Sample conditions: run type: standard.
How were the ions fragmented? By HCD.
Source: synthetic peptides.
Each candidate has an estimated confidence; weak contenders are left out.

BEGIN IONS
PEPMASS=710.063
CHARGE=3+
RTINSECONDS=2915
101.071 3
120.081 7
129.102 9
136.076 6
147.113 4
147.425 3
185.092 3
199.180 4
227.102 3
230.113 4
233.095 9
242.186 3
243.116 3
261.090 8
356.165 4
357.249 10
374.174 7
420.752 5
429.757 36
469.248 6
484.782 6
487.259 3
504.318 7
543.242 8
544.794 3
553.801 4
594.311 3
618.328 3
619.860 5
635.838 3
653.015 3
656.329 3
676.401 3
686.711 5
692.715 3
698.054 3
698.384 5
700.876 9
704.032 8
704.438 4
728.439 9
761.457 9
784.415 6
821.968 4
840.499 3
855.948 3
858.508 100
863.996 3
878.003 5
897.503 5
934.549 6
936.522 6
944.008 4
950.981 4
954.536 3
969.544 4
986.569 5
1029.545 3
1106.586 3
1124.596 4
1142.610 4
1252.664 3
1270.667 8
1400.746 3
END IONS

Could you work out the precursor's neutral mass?
2127.167 Da, where the mass equals 3 times (m/z − 1.00728).

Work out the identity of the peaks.
147.11 = y1 +K | 357.25 = y3 +PL | 504.32 = y4 +F | 704.44 = y6 +TV | 761.46 = y7 +G | 858.51 = y8 +P | 429.76 = y8(2+) | 986.57 = y9 +Q | 1400.75 = y13 | 700.88 = y13(2+) | 878.00 = y16(2+) +LKI | 934.55 = y17(2+) +L | 261.09 = b2 +EM | 374.17 = b3 +L | 487.26 = b4 +L | 728.44 = b6 +KI | 954.54 = b8 +PE | 1142.61 = b10 +ST | 1270.67 = b11 +Q | 635.84 = b11(2+) | 129.10 = y1-H2O | 242.19 = y2-H2O | 840.50 = y8-H2O | 420.75 = y8-H2O(2+) | 969.54 = y9-NH3 | 484.78 = y9-H2O(2+) | 356.17 = b3-H2O | 469.25 = b4-H2O | 936.52 = b8-H2O | 1124.60 = b10-H2O | 1252.66 = b11-H2O | 233.10 = a2 | 227.10 = int. PE | 230.11 = int. TQ | 543.24 = int. PESTQ | 101.07 = imm. Q | 120.08 = imm. F

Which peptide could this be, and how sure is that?
EMLLKIPESTQPGTVFPLK, 0.99

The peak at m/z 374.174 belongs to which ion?
Ion b3 is the peak at m/z 374.174: the first 3 residues (EML), charge 1+.

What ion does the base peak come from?
The m/z 858.508 peak is y8, meaning the last 8 residues (PGTVFPLK), charge 1+.

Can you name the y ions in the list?
y1, y3, y4, y6, y7, y8, y9, y13, y16 and y17.

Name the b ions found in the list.
b2, b3, b4, b6, b8, b10 and b11.